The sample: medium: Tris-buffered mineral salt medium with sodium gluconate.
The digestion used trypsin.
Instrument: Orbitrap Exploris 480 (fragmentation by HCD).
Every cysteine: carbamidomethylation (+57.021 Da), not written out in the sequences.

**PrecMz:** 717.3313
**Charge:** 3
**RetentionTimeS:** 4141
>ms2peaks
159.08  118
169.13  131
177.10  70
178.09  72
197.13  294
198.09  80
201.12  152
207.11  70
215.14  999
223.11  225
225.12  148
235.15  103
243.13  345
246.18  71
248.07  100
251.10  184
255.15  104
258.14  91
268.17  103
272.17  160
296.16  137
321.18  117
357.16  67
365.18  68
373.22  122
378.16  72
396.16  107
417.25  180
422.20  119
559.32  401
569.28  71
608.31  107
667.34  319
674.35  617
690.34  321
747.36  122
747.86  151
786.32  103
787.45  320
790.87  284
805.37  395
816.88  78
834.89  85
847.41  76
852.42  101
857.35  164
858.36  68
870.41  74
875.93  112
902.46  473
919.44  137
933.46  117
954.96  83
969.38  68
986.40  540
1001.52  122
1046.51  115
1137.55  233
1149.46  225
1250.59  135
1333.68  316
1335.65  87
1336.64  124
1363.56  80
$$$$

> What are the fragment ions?
y6 674.35
b10 986.40
y8 902.46
y5 559.32
b11 1149.46
b9 857.35
y2 272.17
y9 1001.52
y3 373.22
y2-17 255.15
b8 786.32
b13 1363.56
int YVD 378.16
a2 177.10
b10-17 969.38

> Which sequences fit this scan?
GFGAHSNDAEYVDLN[Deamidated]SVTPR [very high, 99%]

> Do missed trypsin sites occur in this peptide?
Zero.